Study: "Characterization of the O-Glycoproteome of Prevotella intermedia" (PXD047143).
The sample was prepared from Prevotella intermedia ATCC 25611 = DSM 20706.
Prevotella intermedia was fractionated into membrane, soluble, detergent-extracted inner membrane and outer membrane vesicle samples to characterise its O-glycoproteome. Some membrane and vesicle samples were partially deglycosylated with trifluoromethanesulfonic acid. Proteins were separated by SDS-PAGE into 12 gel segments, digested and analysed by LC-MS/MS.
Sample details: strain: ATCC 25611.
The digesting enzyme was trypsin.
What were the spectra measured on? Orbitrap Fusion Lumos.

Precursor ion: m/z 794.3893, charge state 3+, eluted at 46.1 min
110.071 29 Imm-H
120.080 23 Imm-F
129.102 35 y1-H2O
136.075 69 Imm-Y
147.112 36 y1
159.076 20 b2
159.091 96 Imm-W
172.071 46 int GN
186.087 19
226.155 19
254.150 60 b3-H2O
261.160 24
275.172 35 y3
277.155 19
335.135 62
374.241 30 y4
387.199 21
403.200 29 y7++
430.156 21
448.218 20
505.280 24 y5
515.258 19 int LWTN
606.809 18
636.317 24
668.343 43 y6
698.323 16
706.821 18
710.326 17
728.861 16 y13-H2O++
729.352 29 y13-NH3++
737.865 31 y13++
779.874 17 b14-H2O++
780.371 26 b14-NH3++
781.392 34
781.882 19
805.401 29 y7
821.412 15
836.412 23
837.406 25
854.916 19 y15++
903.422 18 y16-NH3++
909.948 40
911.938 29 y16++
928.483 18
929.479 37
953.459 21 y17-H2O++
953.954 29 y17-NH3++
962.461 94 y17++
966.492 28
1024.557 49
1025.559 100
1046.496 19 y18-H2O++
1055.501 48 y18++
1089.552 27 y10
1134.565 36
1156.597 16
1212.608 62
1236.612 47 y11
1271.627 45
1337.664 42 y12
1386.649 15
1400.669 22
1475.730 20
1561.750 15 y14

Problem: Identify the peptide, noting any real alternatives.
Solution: GTLWTNFSHTFGNLHYMVGAK
How sure: very high, 99%
Next best: none

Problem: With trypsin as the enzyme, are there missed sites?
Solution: Zero missed sites.

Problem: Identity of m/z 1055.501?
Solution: The m/z 1055.501 peak is y18++, meaning the last 18 residues (WTNFSHTFGNLHYMVGAK), charge 2+.

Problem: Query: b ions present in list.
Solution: b2.

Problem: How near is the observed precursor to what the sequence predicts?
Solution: m/z (calc) = 794.3880; error = +1.6 ppm.